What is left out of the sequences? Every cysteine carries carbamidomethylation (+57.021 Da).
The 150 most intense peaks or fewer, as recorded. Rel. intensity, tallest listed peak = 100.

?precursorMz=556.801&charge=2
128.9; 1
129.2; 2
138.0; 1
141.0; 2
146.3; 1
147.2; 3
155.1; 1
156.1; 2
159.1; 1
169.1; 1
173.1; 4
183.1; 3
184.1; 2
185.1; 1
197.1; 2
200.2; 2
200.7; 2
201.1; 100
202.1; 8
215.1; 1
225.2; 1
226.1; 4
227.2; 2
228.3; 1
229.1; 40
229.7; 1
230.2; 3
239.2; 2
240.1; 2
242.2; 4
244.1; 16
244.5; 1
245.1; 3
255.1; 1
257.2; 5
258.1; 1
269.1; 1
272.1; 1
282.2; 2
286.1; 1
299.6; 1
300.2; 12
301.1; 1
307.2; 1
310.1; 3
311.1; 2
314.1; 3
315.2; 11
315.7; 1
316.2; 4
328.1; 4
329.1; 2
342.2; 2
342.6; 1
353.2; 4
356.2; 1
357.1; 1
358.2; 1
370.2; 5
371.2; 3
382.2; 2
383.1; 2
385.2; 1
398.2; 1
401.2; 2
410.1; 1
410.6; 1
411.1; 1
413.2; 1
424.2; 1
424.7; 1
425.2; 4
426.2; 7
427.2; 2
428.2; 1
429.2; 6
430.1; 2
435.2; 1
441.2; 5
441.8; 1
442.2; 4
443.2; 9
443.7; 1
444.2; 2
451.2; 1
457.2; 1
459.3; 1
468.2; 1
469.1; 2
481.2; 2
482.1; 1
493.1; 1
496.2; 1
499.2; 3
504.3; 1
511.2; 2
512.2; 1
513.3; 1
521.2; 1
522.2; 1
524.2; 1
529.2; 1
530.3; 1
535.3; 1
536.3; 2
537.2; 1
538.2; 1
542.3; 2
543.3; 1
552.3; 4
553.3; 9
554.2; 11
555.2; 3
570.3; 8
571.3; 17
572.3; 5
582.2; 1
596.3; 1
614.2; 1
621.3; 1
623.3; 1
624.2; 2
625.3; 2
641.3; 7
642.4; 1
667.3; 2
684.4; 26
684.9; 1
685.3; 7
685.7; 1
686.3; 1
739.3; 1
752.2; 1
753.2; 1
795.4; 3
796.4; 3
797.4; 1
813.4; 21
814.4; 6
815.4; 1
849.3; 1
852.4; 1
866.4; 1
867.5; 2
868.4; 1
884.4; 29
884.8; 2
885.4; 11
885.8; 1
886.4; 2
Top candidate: DLAEIQQAPK
Est. probability: 0.99
Chemical formula: C48H81N13O17 | Calculated mass: 1111.5873 Da | Bond coverage: 9 of 9 | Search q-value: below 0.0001 | From protein: Translation initiation factor IF-3 (infC, Q117J9) | Measured neutral mass: 1111.587 Da
Fragment ions: 147.2 [y1] | 201.1 [a2] | 226.1 [y2-H2O] | 229.1 [b2] | 244.1 [y2] | 300.2 [b3] | 315.2 [y3] | 425.2 [y4-H2O] | 426.2 [y4-NH3] | 427.2 [y4-NH3 13C] | 429.2 [b4] | 430.1 [b4 13C] | 443.2 [y4] | 499.2 [y9^2+] | 542.3 [b5] | 543.3 [b5 13C] | 553.3 [y5-H2O] | 554.2 [y5-NH3] | 555.2 [y5-NH3 13C] | 571.3 [y5] | 572.3 [y5 13C] | 684.4 [y6] | 795.4 [y7-H2O] | 813.4 [y7] | 814.4 [y7 13C] | 884.4 [y8]

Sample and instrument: The sample comes from Trichodesmium erythraeum IMS101. Sample details: strain: IMS101. Digestion enzyme: trypsin. Tandem mass spectra were obtained on Orbitrap Fusion. Fragment tolerance: 0.5 m/z.